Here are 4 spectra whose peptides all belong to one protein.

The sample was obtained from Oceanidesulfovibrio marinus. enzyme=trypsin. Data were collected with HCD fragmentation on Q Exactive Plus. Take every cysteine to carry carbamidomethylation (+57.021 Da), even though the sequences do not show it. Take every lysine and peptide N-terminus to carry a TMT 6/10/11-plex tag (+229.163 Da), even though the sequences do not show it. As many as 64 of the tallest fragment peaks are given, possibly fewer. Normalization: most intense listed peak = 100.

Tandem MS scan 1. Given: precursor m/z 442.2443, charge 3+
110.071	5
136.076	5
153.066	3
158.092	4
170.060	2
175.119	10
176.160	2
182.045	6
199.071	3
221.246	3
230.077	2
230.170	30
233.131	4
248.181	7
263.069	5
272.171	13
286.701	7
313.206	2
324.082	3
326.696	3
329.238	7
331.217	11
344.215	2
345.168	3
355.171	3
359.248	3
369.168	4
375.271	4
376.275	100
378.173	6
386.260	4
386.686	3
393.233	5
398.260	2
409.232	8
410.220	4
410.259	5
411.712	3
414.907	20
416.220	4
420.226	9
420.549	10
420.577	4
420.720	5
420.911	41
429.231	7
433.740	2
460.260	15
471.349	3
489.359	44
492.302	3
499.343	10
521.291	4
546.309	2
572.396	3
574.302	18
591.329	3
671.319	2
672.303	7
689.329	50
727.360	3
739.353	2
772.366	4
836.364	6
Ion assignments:
| m/z | ion |
|---|---|
| 376.275 | y1 |
| 689.329 | b4 |
| 489.359 | y2 |
| 420.911 | parent-CH4SO+++ |
| 230.170 | tag ion |
| 574.302 | b3 |
| 460.260 | b2 |
| 331.217 | b1 |
| 672.303 | b4-NH3 |
| 836.364 | b5 |
| 263.069 | internal DM[Oxidation] |
| 772.366 | b5-CH4SO |
| 471.349 | y2-H2O |
| 572.396 | y3-CH4SO |
| 359.248 | y1-NH3 |
| 671.319 | b4-H2O |
| 546.309 | a3 |
| 230.077 | internal ND |
Best candidate: TENDM[Oxidation]LK (prob. 99%)

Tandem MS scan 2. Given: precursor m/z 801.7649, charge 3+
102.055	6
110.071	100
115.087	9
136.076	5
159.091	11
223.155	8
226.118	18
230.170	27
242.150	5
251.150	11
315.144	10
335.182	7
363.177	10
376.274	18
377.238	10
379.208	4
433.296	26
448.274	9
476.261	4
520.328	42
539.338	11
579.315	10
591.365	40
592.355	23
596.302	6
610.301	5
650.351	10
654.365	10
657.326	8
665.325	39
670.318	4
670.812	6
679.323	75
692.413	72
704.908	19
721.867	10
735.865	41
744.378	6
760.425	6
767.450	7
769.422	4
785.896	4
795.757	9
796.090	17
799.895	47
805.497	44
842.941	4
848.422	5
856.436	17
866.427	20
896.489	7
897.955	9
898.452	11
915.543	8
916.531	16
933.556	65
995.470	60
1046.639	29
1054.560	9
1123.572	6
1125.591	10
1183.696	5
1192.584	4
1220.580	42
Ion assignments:
| m/z | ion |
|---|---|
| 110.071 | imm. H |
| 679.323 | b10++ |
| 692.413 | y5 |
| 933.556 | y7 |
| 995.470 | b7 |
| 799.895 | b12++ |
| 805.497 | y6 |
| 520.328 | y3 |
| 1220.580 | b9 |
| 735.865 | b11++ |
| 591.365 | y4 |
| 1046.639 | y8 |
| 230.170 | tag ion |
| 433.296 | y2 |
| 592.355 | y9++ |
| 866.427 | b6 |
| 704.908 | y11++ |
| 376.274 | y1 |
| 226.118 | internal PQ |
| 856.436 | b13++ |
| 796.090 | parent-NH3+++ |
| 916.531 | y7-NH3 |
| 898.452 | b14-NH3++ |
| 251.150 | internal HI |
| 650.351 | b4 |
| 377.238 | b1 |
| 579.315 | b3 |
| 363.177 | internal PQH |
| 448.274 | b2 |
| 795.757 | parent-H2O+++ |
| 897.955 | b14-H2O++ |
| 223.155 | internal HI-CO |
| 915.543 | y7-H2O |
| 670.812 | b10-NH3++ |
| 760.425 | y12-H2O++ |
| 102.055 | imm. E |
| 242.150 | internal IQ |
| 1183.696 | y9 |
| 848.422 | b6-H2O |
| 769.422 | y12++ |
| 476.261 | internal PQHI |
| 379.208 | internal QHI |
| 1192.584 | a9 |
| 670.318 | b10-H2O++ |
Best candidate: FAMASEEPQHIQLTASGK (prob. 99%)

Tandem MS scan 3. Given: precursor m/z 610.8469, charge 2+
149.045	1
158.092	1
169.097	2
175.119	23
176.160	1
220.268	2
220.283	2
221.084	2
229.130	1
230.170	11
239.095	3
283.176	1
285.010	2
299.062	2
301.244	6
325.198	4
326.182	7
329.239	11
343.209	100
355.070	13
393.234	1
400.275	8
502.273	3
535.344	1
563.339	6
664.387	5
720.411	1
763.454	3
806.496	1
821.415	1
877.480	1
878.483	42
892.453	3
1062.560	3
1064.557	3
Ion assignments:
| m/z | ion |
|---|---|
| 343.209 | y3 |
| 878.483 | b6 |
| 175.119 | y1 |
| 329.239 | b1 |
| 230.170 | tag ion |
| 400.275 | b2 |
| 326.182 | y3-NH3 |
| 563.339 | b3 |
| 301.244 | a1 |
| 664.387 | b4 |
| 325.198 | y3-H2O |
| 892.453 | y8 |
| 763.454 | b5 |
| 169.097 | internal PA |
| 158.092 | y1-NH3 |
| 229.130 | y2-NH3 |
| 821.415 | y7 |
| 535.344 | a3 |
Best candidate: VAYTVDPAR (prob. 99%)

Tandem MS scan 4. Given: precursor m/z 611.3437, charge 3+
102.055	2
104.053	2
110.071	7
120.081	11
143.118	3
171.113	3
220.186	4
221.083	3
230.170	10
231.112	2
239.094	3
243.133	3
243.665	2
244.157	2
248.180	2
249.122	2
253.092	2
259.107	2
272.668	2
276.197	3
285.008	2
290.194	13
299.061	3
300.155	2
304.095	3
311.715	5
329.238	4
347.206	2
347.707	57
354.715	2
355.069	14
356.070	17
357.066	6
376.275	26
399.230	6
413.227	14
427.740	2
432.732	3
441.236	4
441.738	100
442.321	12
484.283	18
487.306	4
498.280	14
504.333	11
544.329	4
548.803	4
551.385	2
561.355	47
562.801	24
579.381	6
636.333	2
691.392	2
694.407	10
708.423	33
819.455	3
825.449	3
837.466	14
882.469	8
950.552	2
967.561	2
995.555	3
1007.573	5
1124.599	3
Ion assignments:
| m/z | ion |
|---|---|
| 441.738 | b6++ |
| 347.707 | b4++ |
| 561.355 | y3 |
| 708.423 | y4 |
| 376.275 | y1 |
| 562.801 | b8++ |
| 498.280 | b7++ |
| 413.227 | b5++ |
| 837.466 | y5 |
| 290.194 | b3++ |
| 442.321 | b2 |
| 504.333 | y2 |
| 120.081 | imm. F |
| 230.170 | tag ion |
| 694.407 | b4 |
| 882.469 | b6 |
| 110.071 | imm. H |
| 579.381 | b3 |
| 1007.573 | y7 |
| 329.238 | b1 |
| 487.306 | y2-NH3 |
| 544.329 | y3-NH3 |
| 819.455 | y5-H2O |
| 995.555 | b7 |
| 304.095 | internal DMG |
| 432.732 | b6-H2O++ |
| 171.113 | internal GL |
| 825.449 | b5 |
| 1124.599 | b8 |
| 243.133 | internal LE |
| 143.118 | internal GL-CO |
| 950.552 | y6 |
| 272.668 | y3-NH3++ |
| 636.333 | b9++ |
| 354.715 | y4++ |
| 244.157 | y2-NH3++ |
| 104.053 | imm. M |
| 551.385 | a3 |
| 691.392 | y4-NH3 |
| 300.155 | internal GLE |
| 253.092 | internal HD |
| 967.561 | a7 |
| 102.055 | imm. E |
Best candidate: VLHDMGLEFGQK (prob. 99%)

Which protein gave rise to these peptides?
DNA-directed RNA polymerase subunit alpha (rpoA, A0A6P1ZEJ3).

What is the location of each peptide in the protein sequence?
FAMASEEPQHIQLTASGK (101-118), VAYTVDPAR (190-198), TENDMLK (295-301), VLHDMGLEFGQK (316-327).

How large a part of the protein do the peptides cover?
46 of the 347 residues, or 13%.